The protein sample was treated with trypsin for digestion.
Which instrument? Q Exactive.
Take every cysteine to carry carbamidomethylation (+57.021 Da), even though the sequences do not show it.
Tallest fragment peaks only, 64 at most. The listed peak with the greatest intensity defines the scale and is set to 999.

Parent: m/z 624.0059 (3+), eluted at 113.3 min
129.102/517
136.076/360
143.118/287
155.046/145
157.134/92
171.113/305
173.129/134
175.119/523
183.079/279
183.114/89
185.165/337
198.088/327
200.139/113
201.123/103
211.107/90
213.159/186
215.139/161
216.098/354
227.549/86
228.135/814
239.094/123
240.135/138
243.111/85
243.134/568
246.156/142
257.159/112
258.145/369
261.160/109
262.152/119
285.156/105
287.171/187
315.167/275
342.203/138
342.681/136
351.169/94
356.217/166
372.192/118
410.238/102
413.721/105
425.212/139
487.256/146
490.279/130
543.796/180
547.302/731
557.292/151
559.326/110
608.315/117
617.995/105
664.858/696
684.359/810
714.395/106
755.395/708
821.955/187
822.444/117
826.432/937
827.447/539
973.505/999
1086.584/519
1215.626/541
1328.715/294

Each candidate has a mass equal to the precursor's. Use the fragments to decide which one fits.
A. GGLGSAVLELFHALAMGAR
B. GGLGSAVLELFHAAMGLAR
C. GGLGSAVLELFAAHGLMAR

GGLGSAVLELFAAHGLMAR, candidate C. How many b and y ions does each candidate match? 17 for A, 18 for B and 21 for C.

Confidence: almost certain
Ion assignments: y1 at 175.119; y2 at 246.156; y4 at 490.279; y5 at 547.302; y6 at 684.359; y6++ at 342.681; y7 at 755.395; y8 at 826.432; y8++ at 413.721; y9 at 973.505; y9++ at 487.256; y10 at 1086.584; y10++ at 543.796; y11 at 1215.626; y11++ at 608.315; y12 at 1328.715; y12++ at 664.858; y13++ at 714.395; b3 at 228.135; b4 at 285.156; b5 at 372.192; b6-H2O at 425.212; a3 at 200.139; a4 at 257.159; p-H2O+++ at 617.995; GL-CO internal at 143.118; GL internal at 171.113; VL-CO internal at 185.165; GSA-H2O internal at 198.088; VL internal at 213.159; LE-CO internal at 215.139; GSA internal at 216.098; LGS-H2O internal at 240.135; LE internal at 243.134; LGS internal at 258.145; LF internal at 261.160; GLGS internal at 315.167; VLE internal at 342.203; LEL internal at 356.217